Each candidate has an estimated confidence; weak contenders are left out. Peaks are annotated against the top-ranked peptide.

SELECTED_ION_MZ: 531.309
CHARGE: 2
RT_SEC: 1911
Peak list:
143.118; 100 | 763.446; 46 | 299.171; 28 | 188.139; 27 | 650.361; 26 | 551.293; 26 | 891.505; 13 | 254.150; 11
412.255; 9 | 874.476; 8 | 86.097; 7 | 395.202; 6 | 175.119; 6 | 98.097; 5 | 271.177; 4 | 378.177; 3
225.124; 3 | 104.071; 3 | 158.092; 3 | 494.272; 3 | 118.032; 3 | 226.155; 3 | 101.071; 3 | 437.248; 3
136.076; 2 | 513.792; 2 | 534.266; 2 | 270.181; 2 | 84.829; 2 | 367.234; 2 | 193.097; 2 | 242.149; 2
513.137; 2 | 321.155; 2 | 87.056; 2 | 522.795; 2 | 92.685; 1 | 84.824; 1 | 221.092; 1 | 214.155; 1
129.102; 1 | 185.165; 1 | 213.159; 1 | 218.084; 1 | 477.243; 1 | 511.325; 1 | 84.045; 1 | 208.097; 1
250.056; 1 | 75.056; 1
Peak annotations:
| m/z | ion |
|---|---|
| 84.045 | immonium Q-NH3 |
| 86.097 | immonium L/I |
| 101.071 | immonium Q |
| 136.076 | immonium Y |
| 143.118 | a1 |
| 158.092 | y1-NH3 |
| 175.119 | y1 |
| 185.165 | LV-CO internal |
| 193.097 | GY-CO internal |
| 213.159 | LV internal |
| 214.155 | QL-CO internal |
| 221.092 | GY internal |
| 242.149 | QL internal |
| 270.181 | LVG internal |
| 271.177 | a2 |
| 299.171 | b2 |
| 321.155 | y2-NH3 |
| 378.177 | y3-NH3 |
| 395.202 | y3 |
| 412.255 | b3 |
| 477.243 | y4-NH3 |
| 494.272 | y4 |
| 511.325 | b4 |
| 522.795 | precursor-NH3²⁺ |
| 534.266 | y5-NH3 |
| 551.293 | y5 |
| 650.361 | y6 |
| 763.446 | y7 |
| 874.476 | y8-NH3 |
| 891.505 | y8 |
First choice: (cam)-LQLVGVGYR
Posterior probability: 90%
Mods: carbamidomethylation on the N-terminus
Cleavages seen: 7 of 8
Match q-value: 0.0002

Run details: Recorded for this sample: method: data-dependent acquisition. For digestion, trypsin was used. Fragmentation type: HCD.